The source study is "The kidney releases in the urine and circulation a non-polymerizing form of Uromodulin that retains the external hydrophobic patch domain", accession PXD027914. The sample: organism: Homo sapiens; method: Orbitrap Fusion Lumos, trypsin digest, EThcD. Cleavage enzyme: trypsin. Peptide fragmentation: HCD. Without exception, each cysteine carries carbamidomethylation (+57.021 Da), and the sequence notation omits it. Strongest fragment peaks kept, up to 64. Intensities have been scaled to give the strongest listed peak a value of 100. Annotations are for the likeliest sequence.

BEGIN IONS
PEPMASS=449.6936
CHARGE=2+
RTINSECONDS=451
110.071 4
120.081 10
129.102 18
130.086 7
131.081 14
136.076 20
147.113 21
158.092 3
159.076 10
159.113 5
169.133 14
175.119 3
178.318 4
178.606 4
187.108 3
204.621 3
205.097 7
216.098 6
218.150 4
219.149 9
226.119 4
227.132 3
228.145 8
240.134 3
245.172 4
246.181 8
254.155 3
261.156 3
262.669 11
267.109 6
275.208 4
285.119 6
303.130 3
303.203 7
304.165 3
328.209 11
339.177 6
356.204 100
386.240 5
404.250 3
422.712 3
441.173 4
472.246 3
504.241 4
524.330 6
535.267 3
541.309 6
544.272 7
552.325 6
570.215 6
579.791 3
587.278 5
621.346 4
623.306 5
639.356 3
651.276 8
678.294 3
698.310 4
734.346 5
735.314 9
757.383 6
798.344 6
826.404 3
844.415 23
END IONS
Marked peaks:
147.113: y1 +K
218.150: y2 +A
678.294: y6
735.314: y7 +G
129.102: y1-H2O
130.086: y1-NH3
441.173: prec-NH3²⁺
136.076: imm(Y)
What it could be:
#1 YGTDDEAK - 90%
Calculated mass: 897.3716 Da; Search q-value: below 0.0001; Order not fixed by the main ion series: T3-E6